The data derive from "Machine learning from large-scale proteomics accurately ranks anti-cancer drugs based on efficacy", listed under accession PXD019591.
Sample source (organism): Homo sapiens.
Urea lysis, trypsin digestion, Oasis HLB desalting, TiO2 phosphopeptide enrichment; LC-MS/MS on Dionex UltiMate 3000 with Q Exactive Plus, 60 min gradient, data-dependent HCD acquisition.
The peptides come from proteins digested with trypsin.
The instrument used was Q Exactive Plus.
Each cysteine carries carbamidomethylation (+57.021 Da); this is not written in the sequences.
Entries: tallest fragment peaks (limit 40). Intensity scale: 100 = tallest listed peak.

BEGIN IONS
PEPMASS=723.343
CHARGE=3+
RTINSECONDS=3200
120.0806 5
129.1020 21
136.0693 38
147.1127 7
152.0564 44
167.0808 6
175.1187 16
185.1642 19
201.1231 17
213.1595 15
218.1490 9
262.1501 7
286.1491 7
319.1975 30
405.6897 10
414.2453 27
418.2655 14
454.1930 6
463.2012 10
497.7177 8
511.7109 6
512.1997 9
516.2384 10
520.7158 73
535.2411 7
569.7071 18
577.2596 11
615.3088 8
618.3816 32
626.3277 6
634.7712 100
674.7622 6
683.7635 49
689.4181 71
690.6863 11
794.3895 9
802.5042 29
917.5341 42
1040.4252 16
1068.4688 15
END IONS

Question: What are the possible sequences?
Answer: REKPDS(+79.97)DDDLDIASLVTAK (99%)

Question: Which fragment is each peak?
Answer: y1-H2O at 129.1020 | y1 at 147.1127 | int LV-CO at 185.1642 | y2-NH3 at 201.1231 | int LV at 213.1595 | y2 at 218.1490 | b2 at 286.1491 | y3 at 319.1975 | b7-H3PO4²⁺ at 405.6897 | b3 at 414.2453 | y4 at 418.2655 | b8-H3PO4²⁺ at 463.2012 | b8²⁺ at 512.1997 | b9-H3PO4²⁺ at 520.7158 | b9²⁺ at 569.7071 | b10-H3PO4²⁺ at 577.2596 | y6 at 618.3816 | b5 at 626.3277 | b11-H3PO4²⁺ at 634.7712 | b11-H2O²⁺ at 674.7622 | b11²⁺ at 683.7635 | y7 at 689.4181 | p-H3PO4³⁺ at 690.6863 | y8 at 802.5042 | y9 at 917.5341 | b9-H3PO4 at 1040.4252

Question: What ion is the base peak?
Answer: At m/z 634.7712 the ion is b11-H3PO4²⁺, which denotes the first 11 residues (REKPDSDDDLD), charge 2+ after loss of phosphoric acid.